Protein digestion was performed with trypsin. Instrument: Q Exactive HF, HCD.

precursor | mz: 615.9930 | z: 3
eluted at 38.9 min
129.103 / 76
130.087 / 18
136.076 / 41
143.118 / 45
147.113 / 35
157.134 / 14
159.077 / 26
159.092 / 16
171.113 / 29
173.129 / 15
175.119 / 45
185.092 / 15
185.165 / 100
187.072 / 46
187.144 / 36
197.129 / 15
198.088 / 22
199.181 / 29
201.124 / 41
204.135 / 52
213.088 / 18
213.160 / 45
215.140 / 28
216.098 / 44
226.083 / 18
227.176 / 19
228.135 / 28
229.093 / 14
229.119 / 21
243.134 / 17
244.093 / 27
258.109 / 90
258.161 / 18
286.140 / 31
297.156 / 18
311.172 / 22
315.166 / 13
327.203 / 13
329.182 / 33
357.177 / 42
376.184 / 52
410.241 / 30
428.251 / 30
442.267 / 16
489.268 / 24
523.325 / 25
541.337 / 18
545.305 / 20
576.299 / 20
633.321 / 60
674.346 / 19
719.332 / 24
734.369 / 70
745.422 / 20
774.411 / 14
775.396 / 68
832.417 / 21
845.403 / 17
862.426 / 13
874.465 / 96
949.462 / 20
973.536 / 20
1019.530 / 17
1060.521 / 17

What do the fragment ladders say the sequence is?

The 3+ precursor at m/z 615.9930 corresponds to a neutral mass of 1844.957 Da.

y ladder from the C-terminus, baseline water + proton = 19.018:
y1 147.113: +128.095 = K
y2 204.135: +57.022 = G
y4 376.184: +172.049 = a gap that may be D + G (this step gives no order)
y5 489.268: +113.084 = L/I
y6 576.299: +87.031 = S
y7 633.321: +57.022 = G
y8 734.369: +101.048 = T
y9 862.426: +128.057 = Q
y10 949.462: +87.036 = S
Last y ion to whole peptide (MH+): 896.50 = a gap of unknown composition

Beginning at a proton (1.007), read the b ions from the N-terminus:
b2 213.160: +212.153 = a gap that may be L/I + V (this step gives no order)
b3 327.203: +114.043 = N
b4 428.251: +101.048 = T
b5 541.337: +113.086 = L/I

b 541.337 plus y 949.462 differs from the neutral mass plus two protons by 356.17 = a gap of unknown composition

Combined: <212.153>NTL<356.17>SQTGSL<172.049>GK. These steps give only the mass of each gap. L = Leu or Ile.

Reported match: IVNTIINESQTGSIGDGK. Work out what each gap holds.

IV accounts for the 212.153 gap (calc. 212.152).
INE accounts for the 356.17 gap (calc. 356.170).
GD accounts for the 172.049 gap (calc. 172.048).
Whole peptide: calculated 1844.948 Da, measured 1844.957.

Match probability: 99%
Assignments: a2 = 185.165, y1-H2O = 129.103, y8 = 734.369, y7 = 633.321, y4 = 376.184, y2 = 204.135, b2 = 213.160, int. INE = 357.177, y1 = 147.113, int. NTI = 329.182, int. IGD = 286.140, b4 = 428.251, b4-H2O = 410.241, b5-H2O = 523.325, y5 = 489.268, int. NTI-H2O = 311.172, y10 = 949.462, y6 = 576.299, int. VNT-H2O = 297.156, b5 = 541.337, y1-NH3 = 130.087, y9-NH3 = 845.403, int. NTII = 442.267, b3 = 327.203, int. VNT = 315.166, y9 = 862.426